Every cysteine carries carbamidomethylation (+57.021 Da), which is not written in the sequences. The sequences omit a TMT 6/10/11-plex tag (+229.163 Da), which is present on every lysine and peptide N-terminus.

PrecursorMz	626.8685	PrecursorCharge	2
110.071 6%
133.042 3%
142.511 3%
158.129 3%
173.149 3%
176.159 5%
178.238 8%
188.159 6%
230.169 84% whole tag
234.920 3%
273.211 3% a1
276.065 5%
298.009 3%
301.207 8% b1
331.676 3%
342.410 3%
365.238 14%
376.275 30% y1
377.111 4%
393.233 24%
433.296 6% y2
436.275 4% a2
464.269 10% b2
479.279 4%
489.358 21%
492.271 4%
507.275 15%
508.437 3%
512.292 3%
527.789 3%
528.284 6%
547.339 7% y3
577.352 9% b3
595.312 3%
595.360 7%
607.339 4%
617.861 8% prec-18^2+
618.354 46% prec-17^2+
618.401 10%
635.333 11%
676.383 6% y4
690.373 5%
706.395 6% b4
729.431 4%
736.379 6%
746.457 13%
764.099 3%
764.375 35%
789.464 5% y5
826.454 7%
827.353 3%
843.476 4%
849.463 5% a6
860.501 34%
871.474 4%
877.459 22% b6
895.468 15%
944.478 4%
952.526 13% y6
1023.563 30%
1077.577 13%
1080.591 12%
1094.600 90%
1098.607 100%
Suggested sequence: AYIENGK, 99%
Elemental formula: C51[13C]8H95N11[15N]2O16
Theoretical neutral mass: 1251.7229 Da
Error: -0.3 ppm
Explained intensity: 32%
Protein match: Xaa-Arg dipeptidase (PM20D2, A0ABI7XM68)
Protein positions: 323-329
Protein's organism: Felis catus
Neutral mass: 1251.722 Da
Order taken from the database: none

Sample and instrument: Organism: Felis catus. Conditions of this sample: material: kidney cortex. Digest: trypsin. Spectrometer: Orbitrap Fusion Lumos.